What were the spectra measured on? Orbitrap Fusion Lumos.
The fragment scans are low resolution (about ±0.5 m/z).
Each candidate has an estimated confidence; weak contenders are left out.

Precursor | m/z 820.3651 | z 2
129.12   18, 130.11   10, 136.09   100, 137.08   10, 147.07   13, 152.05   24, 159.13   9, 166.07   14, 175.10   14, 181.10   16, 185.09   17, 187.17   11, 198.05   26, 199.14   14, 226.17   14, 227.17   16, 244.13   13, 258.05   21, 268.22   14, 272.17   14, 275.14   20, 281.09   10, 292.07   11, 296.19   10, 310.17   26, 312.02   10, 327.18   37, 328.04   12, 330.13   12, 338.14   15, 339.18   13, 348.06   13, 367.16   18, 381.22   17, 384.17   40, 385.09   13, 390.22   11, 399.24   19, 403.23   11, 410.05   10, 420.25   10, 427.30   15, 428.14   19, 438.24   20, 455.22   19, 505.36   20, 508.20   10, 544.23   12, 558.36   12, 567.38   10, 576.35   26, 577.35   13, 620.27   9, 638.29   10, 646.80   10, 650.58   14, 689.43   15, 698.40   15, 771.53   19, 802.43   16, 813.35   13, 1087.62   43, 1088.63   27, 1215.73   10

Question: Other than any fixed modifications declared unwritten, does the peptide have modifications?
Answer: Yes, phosphorylation on S1.

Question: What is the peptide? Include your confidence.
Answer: S[Phospho]QEGAPSTLLADDQK (high, 99%)

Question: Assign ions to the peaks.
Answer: 147.07: y1, 275.14: y2, 390.22: y3, 505.36: y4, 576.35: y5, 689.43: y6, 802.43: y7, 1087.62: y10, 1215.73: y12, 296.19: b2, 129.12: y1-H2O, 198.05: b2-H3PO4, 327.18: b3-H3PO4, 384.17: b4-H3PO4, 455.22: b5-H3PO4, 771.53: p-H3PO4^2, 385.09: b4-H3PO4 13C, 577.35: y5 13C, 1088.63: y10 13C

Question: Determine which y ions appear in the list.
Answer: y1, y2, y3, y4, y5, y6, y7, y10 and y12.

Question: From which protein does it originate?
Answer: Tau-tubulin kinase 1 (Ttbk1, Q6PCN3), residues 794 to 808.

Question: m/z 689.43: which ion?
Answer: Peak at m/z 689.43, assigned y6: the last 6 residues (LADDQK), charge 1+.

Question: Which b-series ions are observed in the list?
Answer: b2.